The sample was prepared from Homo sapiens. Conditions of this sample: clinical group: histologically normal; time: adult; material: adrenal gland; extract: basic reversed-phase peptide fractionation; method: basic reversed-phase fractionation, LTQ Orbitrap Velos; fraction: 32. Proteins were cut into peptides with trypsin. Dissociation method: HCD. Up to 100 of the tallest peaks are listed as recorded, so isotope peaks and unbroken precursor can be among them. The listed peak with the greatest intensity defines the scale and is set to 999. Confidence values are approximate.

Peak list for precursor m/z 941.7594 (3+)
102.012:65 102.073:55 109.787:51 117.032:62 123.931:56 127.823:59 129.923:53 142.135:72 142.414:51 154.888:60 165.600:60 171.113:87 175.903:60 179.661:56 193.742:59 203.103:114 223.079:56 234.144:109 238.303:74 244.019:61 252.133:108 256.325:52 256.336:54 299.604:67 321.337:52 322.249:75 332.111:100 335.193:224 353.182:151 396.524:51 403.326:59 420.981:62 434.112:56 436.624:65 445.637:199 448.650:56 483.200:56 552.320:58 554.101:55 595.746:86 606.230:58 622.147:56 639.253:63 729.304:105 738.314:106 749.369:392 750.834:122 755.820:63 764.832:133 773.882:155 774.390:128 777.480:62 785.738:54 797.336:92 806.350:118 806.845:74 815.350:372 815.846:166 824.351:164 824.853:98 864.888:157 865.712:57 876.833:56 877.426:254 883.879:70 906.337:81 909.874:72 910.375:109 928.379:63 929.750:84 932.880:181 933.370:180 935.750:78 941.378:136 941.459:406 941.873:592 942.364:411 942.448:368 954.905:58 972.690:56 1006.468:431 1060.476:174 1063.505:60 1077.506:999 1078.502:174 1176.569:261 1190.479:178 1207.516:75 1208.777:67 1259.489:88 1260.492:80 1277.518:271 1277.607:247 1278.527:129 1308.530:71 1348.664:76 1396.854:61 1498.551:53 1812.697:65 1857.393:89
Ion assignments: 234.14 y2 +SK, 335.19 y3 +T, 749.37 y7, 877.43 y8 +Q, 1006.47 y9 +E, 1077.51 y10 +A, 1176.57 y11 +V, 1348.66 y13 +AT, 773.88 y15²⁺ +PT, 203.10 b2 +TT, 1190.48 b11, 595.75 b11²⁺, 1277.52 b12 +S, 639.25 b12²⁺, 738.31 b14²⁺ +PT, 824.35 b16²⁺ +AT, 1060.48 y10-NH3, 1259.49 b12-H2O, 729.30 b14-H2O²⁺, 764.83 b15-H2O²⁺, 815.35 b16-H2O²⁺, 864.89 b17-H2O²⁺, 935.75 p-H2O³⁺, 171.11 int(VA), 774.39 y15²⁺ iso1, 815.85 b16-H2O²⁺ iso1, 824.85 b16²⁺ iso1, 1078.50 y10 iso1, 1260.49 b12-H2O iso1, 1278.53 b12 iso1
Rank 1: TTDEGAKN[Deamidated]NEESPTATVAEQGEDITSK - tentative, 50% / TTDEGAKNN[Deamidated]EESPTATVAEQGEDITSK - tentative, 40%
Positional isomers that this scan does not fully resolve.
Protein's organism: Homo sapiens